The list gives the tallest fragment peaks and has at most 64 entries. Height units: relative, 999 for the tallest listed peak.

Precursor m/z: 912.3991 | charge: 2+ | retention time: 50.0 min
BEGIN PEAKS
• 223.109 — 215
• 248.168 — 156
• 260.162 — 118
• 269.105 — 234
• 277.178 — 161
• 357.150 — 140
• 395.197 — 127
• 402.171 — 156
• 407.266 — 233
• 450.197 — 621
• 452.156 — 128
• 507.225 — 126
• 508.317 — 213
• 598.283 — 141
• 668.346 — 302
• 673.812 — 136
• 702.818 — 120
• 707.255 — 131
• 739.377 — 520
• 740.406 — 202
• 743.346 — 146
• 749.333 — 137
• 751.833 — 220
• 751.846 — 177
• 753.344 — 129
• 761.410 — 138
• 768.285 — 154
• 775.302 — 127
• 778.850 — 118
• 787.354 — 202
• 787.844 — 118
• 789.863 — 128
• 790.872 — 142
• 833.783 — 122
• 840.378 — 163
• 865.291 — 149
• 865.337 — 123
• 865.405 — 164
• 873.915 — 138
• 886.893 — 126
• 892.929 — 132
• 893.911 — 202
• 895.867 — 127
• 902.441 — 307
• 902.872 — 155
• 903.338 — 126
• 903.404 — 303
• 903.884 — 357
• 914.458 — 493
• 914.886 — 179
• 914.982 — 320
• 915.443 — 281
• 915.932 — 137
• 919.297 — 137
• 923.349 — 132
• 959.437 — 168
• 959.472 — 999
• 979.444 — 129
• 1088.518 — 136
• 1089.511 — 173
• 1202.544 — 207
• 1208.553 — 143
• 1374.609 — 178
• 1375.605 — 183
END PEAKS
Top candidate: SYAQGDNEGYAC[Carbamidomethyl]TLFK
Confidence in the match: 99%
Modified residues: carbamidomethylation on C12 | Elemental formula: C79H114N20O28S | Error: +0.2 ppm | Intensity explained: 43% | Bond coverage: 12 of 15 | Neutral mass: 1822.784 Da
What each peak is: 223.109 a2 | 407.266 y3 | 450.197 b4 | 507.225 b5 | 508.317 y4 | 668.346 y5 | 739.377 y6 | 751.833 y13^2 | 778.850 y14-NH3^2 | 787.354 y14^2 | 865.337 b8 | 902.441 y7 | 903.404 p-H2O^2 | 903.884 p-NH3^2 | 959.472 y8 | 1088.518 y9 | 1202.544 y10 | 1374.609 y12 | 1375.605 y12 M+1

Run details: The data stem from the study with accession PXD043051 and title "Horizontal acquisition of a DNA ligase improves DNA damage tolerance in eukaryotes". Sampled organism(s): Adineta vaga. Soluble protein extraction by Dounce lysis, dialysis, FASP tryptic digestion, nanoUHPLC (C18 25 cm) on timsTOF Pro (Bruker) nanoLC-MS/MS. The sample: material: whole animal soluble protein extract. Proteins were subjected to digestion with trypsin. The peptides were measured on timsTOF Pro.